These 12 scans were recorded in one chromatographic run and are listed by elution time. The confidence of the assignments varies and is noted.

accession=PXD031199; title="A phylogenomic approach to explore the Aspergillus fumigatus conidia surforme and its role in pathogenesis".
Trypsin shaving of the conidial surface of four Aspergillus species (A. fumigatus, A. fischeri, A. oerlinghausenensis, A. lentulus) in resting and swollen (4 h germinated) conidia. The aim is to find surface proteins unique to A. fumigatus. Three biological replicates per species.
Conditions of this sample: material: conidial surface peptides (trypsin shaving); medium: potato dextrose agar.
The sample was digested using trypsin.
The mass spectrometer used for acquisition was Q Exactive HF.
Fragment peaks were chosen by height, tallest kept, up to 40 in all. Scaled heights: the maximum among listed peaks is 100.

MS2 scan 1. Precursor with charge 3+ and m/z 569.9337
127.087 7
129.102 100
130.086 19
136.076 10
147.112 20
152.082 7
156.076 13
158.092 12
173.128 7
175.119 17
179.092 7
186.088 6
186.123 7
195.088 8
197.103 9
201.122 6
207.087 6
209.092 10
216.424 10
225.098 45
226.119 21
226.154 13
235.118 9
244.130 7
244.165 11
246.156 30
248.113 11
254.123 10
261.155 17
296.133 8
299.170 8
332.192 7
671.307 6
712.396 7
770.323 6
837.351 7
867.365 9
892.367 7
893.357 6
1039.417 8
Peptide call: HSAMGGTAGPHGSDIANK
Est. probability: 0.65
Lower-ranked matches: HSAMGGTAGPHGSDLANK (0.25)
Interpreted peaks for the first candidate: 147.112 -> y1; 261.155 -> y2; 332.192 -> y3; 225.098 -> b2; 296.133 -> b3; 770.323 -> b9; 129.102 -> y1-H2O; 130.086 -> y1-NH3; 244.130 -> y2-NH3; 207.087 -> b2-H2O; 197.103 -> a2; 226.119 -> int AGP; 299.170 -> int IAN

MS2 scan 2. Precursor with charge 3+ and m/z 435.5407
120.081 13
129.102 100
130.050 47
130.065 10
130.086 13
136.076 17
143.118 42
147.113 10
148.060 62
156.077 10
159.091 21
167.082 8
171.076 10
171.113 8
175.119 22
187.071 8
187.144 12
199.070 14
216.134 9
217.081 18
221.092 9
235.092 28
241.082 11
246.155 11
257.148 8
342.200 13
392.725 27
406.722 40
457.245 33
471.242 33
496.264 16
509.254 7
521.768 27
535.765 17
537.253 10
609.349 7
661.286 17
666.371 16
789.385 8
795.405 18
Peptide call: RRAELGEEESE
Est. probability: 0.99
Mass error: -0.1 ppm
Interpreted peaks: 148.060 -> y1; 235.092 -> y2; 257.148 -> b4++; 342.200 -> b6++; 406.722 -> b7++; 471.242 -> b8++; 535.765 -> b9++; 130.050 -> y1-H2O; 217.081 -> y2-H2O; 496.264 -> b4-NH3; 609.349 -> b5-NH3; 666.371 -> b6-NH3; 795.405 -> b7-NH3

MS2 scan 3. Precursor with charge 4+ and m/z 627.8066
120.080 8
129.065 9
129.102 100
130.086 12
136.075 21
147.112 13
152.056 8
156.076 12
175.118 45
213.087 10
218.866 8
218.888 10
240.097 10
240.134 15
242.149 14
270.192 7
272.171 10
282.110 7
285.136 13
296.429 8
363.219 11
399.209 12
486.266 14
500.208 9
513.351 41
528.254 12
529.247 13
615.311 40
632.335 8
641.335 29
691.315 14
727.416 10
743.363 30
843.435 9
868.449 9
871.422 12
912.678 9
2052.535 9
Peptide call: LRSEEQQQKEYEEAQTARER
Est. probability: 0.90
Mass error: -1.1 ppm
Interpreted peaks: 175.118 -> y1; 632.335 -> y5; 691.315 -> y11++; 270.192 -> b2; 486.266 -> b4; 615.311 -> b5; 743.363 -> b6; 871.422 -> b7; 136.075 -> immonium Y

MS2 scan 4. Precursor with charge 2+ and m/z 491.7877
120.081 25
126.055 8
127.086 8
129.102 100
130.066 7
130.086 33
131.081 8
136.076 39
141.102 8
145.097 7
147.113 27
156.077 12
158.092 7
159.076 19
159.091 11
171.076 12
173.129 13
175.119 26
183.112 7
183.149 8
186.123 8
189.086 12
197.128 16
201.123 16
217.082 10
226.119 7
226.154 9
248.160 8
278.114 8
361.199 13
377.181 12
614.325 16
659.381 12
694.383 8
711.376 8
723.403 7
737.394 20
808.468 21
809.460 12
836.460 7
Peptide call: [Gln->pyro-Glu]-QIVAREGVK
Est. probability: 0.90
Mass error: +0.1 ppm
Interpreted peaks: 147.113 -> y1; 659.381 -> y6; 737.394 -> b7; 836.460 -> b8; 129.102 -> y1-H2O; 130.086 -> y1-NH3; 197.128 -> a2; 808.468 -> a8

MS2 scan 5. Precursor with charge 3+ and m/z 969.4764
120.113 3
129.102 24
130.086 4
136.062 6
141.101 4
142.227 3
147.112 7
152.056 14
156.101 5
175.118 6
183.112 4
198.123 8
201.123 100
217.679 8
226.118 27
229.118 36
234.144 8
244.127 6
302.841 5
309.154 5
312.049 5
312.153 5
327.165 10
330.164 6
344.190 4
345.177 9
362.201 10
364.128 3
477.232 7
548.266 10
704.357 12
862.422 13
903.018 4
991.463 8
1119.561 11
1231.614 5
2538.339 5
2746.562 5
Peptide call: DITDPQTESSASGLKEKKESAGVADQSK
Est. probability: 0.90
Mass error: -2.7 ppm
Interpreted peaks: 147.112 -> y1; 234.144 -> y2; 362.201 -> y3; 477.232 -> y4; 548.266 -> y5; 704.357 -> y7; 862.422 -> y9; 991.463 -> y10; 1119.561 -> y11; 1231.614 -> y24++; 229.118 -> b2; 330.164 -> b3; 129.102 -> y1-H2O; 130.086 -> y1-NH3; 344.190 -> y3-H2O; 345.177 -> y3-NH3; 312.153 -> b3-H2O; 201.123 -> a2; 198.123 -> int PQ-CO; 226.118 -> int PQ; 309.154 -> int PQT-H2O; 327.165 -> int PQT

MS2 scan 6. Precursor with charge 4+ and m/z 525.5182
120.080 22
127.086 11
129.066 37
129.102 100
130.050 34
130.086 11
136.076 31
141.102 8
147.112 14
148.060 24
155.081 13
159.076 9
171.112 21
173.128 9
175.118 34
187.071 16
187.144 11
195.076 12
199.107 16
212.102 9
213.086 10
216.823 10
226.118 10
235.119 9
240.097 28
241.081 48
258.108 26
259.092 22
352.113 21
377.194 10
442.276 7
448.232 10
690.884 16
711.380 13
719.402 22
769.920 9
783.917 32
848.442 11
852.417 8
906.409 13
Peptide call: QERIEAKRNALAGEEQQE
Est. probability: 0.90
Mass error: +1.6 ppm
Interpreted peaks: 148.060 -> y1; 258.108 -> b2; 690.884 -> b12++; 719.402 -> b13++; 783.917 -> b14++; 848.442 -> b15++; 130.050 -> y1-H2O; 259.092 -> y2-NH3; 240.097 -> b2-H2O; 241.081 -> b2-NH3

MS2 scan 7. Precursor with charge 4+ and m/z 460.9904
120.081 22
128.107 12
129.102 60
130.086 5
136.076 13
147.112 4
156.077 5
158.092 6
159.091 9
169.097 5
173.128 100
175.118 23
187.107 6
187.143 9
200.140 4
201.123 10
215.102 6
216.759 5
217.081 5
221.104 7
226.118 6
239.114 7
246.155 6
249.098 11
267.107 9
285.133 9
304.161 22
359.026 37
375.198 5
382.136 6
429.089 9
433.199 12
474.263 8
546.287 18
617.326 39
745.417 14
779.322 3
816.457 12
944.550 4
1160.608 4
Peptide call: SIVDEHTDKAKAIEER
Est. probability: 0.99
Mass error: -0.1 ppm
Interpreted peaks: 175.118 -> y1; 304.161 -> y2; 433.199 -> y3; 546.287 -> y4; 617.326 -> y5; 745.417 -> y6; 816.457 -> y7; 944.550 -> y8; 201.123 -> b2; 158.092 -> y1-NH3; 173.128 -> a2; 187.107 -> int VD-CO; 200.140 -> int KA; 215.102 -> int VD; 217.081 -> int TD; 221.104 -> int HT-H2O; 239.114 -> int HT; 249.098 -> int EH-H2O; 267.107 -> int EH; 382.136 -> int DEH

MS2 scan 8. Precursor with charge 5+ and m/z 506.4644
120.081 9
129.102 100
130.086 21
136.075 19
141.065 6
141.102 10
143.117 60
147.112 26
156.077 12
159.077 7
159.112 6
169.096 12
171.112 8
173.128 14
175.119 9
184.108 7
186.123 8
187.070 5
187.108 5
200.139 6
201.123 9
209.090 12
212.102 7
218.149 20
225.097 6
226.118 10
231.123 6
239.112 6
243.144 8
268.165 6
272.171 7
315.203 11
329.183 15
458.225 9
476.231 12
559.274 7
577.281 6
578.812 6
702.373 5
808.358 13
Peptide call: GINKGEQATEKVKHTVGSSTEEAK
Est. probability: 0.90
Mass error: -0.9 ppm
Interpreted peaks: 147.112 -> y1; 218.149 -> y2; 476.231 -> y4; 577.281 -> y5; 808.358 -> y8; 171.112 -> b2; 129.102 -> y1-H2O; 130.086 -> y1-NH3; 200.139 -> y2-H2O; 201.123 -> y2-NH3; 329.183 -> y3-H2O; 458.225 -> y4-H2O; 559.274 -> y5-H2O; 143.117 -> a2

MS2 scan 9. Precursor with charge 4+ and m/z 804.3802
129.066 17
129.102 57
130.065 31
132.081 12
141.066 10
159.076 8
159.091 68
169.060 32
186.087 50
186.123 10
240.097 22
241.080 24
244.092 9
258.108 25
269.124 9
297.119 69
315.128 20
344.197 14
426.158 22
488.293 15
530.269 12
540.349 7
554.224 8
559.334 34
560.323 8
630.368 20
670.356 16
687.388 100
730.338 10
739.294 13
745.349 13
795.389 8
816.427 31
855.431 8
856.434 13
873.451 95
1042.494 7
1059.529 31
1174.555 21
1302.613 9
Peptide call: EGQEQNASGKEQEAKGQLQDWGEGAANRAK
Est. probability: 0.90
Mass error: -3.7 ppm
Interpreted peaks: 488.293 -> y4; 559.334 -> y5; 630.368 -> y6; 687.388 -> y7; 344.197 -> y7++; 816.427 -> y8; 873.451 -> y9; 1059.529 -> y10; 530.269 -> y10++; 1174.555 -> y11; 1302.613 -> y12; 315.128 -> b3; 129.102 -> y1-H2O; 670.356 -> y7-NH3; 1042.494 -> y10-NH3; 169.060 -> b2-H2O; 297.119 -> b3-H2O; 426.158 -> b4-H2O; 554.224 -> b5-H2O; 739.294 -> b7-H2O; 159.076 -> a2; 129.066 -> int GA; 186.087 -> int GQ; 186.123 -> int GK; 240.097 -> int QE-H2O; 244.092 -> int QD; 258.108 -> int QE; 159.091 -> immonium W

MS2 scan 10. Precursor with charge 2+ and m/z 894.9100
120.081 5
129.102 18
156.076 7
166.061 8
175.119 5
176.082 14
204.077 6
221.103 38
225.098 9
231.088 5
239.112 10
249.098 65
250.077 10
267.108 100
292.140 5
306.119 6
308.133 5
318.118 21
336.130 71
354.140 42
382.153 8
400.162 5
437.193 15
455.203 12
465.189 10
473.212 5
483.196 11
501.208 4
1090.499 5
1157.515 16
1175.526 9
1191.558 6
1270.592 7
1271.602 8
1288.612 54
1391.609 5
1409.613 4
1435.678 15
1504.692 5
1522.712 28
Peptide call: EHSFPTTNRDVGNSDI
Est. probability: 0.90
Mass error: -1.1 ppm
Interpreted peaks: 1191.558 -> y11; 1288.612 -> y12; 1435.678 -> y13; 1522.712 -> y14; 267.108 -> b2; 354.140 -> b3; 501.208 -> b4; 1270.592 -> y12-H2O; 1504.692 -> y14-H2O; 249.098 -> b2-H2O; 336.130 -> b3-H2O; 483.196 -> b4-H2O; 239.112 -> a2; 473.212 -> a4; 225.098 -> int HS; 120.081 -> immonium F; 1271.602 -> y12-H2O isotope

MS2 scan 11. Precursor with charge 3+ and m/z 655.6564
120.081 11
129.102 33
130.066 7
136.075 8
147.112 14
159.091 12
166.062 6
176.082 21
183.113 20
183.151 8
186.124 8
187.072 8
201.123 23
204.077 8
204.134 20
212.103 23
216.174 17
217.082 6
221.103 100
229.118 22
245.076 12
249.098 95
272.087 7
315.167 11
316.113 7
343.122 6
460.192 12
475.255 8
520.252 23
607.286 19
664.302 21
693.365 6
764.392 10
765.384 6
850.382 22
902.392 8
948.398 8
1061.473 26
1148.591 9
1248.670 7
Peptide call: LDSSADEVNAAKAAFAAEGK
Est. probability: 0.90
Mass error: -0.7 ppm
Interpreted peaks: 147.112 -> y1; 204.134 -> y2; 475.255 -> y5; 764.392 -> y8; 229.118 -> b2; 129.102 -> y1-H2O; 186.124 -> y2-H2O; 315.167 -> y3-H2O; 201.123 -> a2; 120.081 -> immonium F

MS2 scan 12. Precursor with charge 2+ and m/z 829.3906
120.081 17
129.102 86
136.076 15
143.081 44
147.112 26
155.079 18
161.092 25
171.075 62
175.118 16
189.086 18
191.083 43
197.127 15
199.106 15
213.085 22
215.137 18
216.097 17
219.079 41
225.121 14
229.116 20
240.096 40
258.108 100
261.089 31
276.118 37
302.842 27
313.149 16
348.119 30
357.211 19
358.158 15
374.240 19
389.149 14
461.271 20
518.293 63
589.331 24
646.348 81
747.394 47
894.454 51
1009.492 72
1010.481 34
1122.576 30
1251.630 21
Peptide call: TSSMELDFTGAGSQVK
Est. probability: 0.99
Mass error: +0.1 ppm
Interpreted peaks: 147.112 -> y1; 374.240 -> y3; 461.271 -> y4; 518.293 -> y5; 589.331 -> y6; 646.348 -> y7; 747.394 -> y8; 894.454 -> y9; 1009.492 -> y10; 1122.576 -> y11; 1251.630 -> y12; 189.086 -> b2; 276.118 -> b3; 129.102 -> y1-H2O; 357.211 -> y3-NH3; 171.075 -> b2-H2O; 258.108 -> b3-H2O; 389.149 -> b4-H2O; 161.092 -> a2; 191.083 -> int SM-CO; 216.097 -> int SQ; 219.079 -> int SM; 229.116 -> int LD; 261.089 -> int ME; 348.119 -> int SME; 358.158 -> int ELD; 120.081 -> immonium F